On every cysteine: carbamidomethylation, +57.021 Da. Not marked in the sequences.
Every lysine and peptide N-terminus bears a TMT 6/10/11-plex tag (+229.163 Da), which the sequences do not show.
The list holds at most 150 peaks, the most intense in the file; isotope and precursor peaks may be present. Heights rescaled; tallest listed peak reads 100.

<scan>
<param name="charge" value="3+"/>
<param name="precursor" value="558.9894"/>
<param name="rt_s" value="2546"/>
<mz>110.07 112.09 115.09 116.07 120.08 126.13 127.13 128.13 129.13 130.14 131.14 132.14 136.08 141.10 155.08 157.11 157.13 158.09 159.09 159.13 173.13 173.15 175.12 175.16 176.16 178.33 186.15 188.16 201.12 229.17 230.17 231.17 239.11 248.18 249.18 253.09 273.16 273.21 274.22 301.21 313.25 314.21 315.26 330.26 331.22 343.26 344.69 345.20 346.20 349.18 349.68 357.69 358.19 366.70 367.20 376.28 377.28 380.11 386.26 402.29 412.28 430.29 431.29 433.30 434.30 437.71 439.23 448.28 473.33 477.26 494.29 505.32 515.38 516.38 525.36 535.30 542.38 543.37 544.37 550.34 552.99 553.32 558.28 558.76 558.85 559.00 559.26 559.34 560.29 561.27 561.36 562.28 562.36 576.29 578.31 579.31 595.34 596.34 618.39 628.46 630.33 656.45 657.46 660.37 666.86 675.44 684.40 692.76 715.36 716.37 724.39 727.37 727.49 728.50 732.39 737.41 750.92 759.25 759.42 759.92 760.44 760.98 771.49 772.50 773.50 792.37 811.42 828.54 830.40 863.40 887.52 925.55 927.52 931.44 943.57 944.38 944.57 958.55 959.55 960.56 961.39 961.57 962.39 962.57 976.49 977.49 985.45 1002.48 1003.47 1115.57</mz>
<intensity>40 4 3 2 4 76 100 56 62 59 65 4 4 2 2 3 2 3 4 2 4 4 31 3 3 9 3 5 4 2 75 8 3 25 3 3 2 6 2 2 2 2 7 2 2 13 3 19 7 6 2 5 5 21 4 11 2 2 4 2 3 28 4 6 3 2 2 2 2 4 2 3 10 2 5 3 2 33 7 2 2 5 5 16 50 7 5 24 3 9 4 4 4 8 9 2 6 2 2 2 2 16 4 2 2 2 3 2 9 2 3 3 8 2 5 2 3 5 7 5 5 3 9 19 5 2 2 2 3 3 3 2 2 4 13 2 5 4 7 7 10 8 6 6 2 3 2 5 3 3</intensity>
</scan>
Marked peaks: 175.12 is y1 +R, 331.22 is y2 +R, 494.29 is y3 +Y, 595.34 is y4 +T, 732.39 is y5 +H, 366.70 is y5 2+, 666.86 is y11 2+, 343.26 is b1 +L, 430.29 is b2 +S, 543.37 is b3 +I, 656.45 is b4 +I, 727.49 is b5 +A, 828.54 is b6 +T, 943.57 is b7 +D, 750.92 is b11 2+, 157.11 is y1-H2O, 158.09 is y1-NH3, 477.26 is y3-NH3, 578.31 is y4-NH3, 715.36 is y5-NH3, 357.69 is y5-H2O 2+, 358.19 is y5-NH3 2+, 830.40 is y6-NH3, 931.44 is y7-NH3, 1002.48 is y8-NH3, 1115.57 is y9-NH3, 412.28 is b2-H2O, 525.36 is b3-H2O, 315.26 is a1, 402.29 is a2, 515.38 is a3, 628.46 is a4, 552.99 is precursor-H2O 3+, 553.32 is precursor-NH3 3+, 173.13 is int SI-CO, 201.12 is int SI, 239.11 is int HT, 253.09 is int DH, 314.21 is int SII, 558.28 is int HTYR, 110.07 is imm. H, 112.09 is imm. R-NH3, 136.08 is imm. Y, 230.17 is cleaved tag, 126.13 is reporter ion, 127.13 is reporter ion, 128.13 is reporter ion, 129.13 is reporter ion, 130.14 is reporter ion, 131.14 is reporter ion, 132.14 is reporter ion isotope, 231.17 is cleaved tag isotope, 367.20 is y5 2+ isotope, 431.29 is b2 isotope, 516.38 is a3 isotope, 544.37 is b3 isotope, 579.31 is y4-NH3 isotope, 596.34 is y4 isotope, 657.46 is b4 isotope, 716.37 is y5-NH3 isotope, 728.50 is b5 isotope, 944.57 is b7 isotope
Interpretation: LSIIATDHTYRR (confident)
Chemical formula: C71[13C]4H124N21[15N]O21
Monoisotopic mass: 1673.9416 Da
Precursor mass error: +2.8 ppm
Intensity explained: 65%
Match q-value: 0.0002
Measured neutral mass: 1673.946 Da

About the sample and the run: Sample from Homo sapiens. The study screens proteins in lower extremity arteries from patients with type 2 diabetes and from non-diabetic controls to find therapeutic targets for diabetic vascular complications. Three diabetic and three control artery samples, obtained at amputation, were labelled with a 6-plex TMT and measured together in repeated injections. Sample details: material: lower extremity artery. For digestion, trypsin was used. The measurements used TripleTOF 5600 as the mass spectrometer and HCD for fragmentation.